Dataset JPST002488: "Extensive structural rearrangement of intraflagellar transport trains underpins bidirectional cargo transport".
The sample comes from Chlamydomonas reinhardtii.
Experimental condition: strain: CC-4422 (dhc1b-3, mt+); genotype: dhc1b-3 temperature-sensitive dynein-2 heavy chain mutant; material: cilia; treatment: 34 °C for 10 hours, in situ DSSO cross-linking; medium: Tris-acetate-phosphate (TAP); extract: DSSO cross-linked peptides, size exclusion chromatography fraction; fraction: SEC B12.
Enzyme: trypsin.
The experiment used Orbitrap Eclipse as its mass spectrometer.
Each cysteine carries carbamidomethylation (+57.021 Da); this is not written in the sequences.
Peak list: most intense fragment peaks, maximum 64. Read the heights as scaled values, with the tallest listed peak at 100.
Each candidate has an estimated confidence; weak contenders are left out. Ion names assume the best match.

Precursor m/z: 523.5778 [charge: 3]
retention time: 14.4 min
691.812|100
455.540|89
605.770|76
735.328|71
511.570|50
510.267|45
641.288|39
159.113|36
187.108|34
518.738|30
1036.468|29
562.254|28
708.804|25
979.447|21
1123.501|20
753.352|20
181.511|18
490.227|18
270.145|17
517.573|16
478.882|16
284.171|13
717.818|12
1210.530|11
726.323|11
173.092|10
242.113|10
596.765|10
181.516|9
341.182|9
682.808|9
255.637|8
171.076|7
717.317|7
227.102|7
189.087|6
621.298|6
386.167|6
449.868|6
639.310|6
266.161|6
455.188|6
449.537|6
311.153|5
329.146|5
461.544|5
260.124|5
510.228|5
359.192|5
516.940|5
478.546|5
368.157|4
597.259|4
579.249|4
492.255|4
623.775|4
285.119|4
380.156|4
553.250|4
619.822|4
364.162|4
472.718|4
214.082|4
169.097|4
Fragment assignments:
* 159.113 = a2
* 169.097 = b2-H2O
* 171.076 = int. ST-H2O
* 173.092 = int. TA
* 187.108 = b2
* 189.087 = int. ST
* 227.102 = int. PE
* 242.113 = int. SGP
* 255.637 = y4++
* 260.124 = int. STA
* 266.161 = y2-H2O
* 270.145 = b3-H2O
* 284.171 = y2
* 311.153 = y5-H2O++
* 329.146 = int. SSGP
* 341.182 = b4-H2O
* 359.192 = b4
* 364.162 = int. PEH
* 461.544 = y13+++
* 490.227 = y8++
* 492.255 = y4-H2O
* 510.228 = y9-NH3++
* 510.267 = y4
* 517.573 = precursor-H2O+++
* 518.738 = y9++
* 553.250 = y10-H2O++
* 562.254 = y10++
* 596.765 = y11-H2O++
* 597.259 = y11-NH3++
* 605.770 = y11++
* 621.298 = y5-H2O
* 639.310 = y5
* 641.288 = y12++
* 682.808 = y13-H2O++
* 691.812 = y13++
* 726.323 = y14-H2O++
* 735.328 = y14++
* 753.352 = y6
* 979.447 = y8
* 1036.468 = y9
* 1123.501 = y10
* 1210.530 = y11
Putative peptide: VSTASSGPENEPEHK (confident)
Chemical formula: C64H101N19O27 | Monoisotopic mass: 1567.7114 Da | Mass error: +0.1 ppm | Intensity explained: 73% | Bonds covered: 11 of 14 | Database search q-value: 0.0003 | From protein: Protein kinase domain-containing protein (CHLRE_17g739250v5, A0A2K3CRL8) | Protein's organism: Chlamydomonas reinhardtii | Neutral mass: 1567.712 Da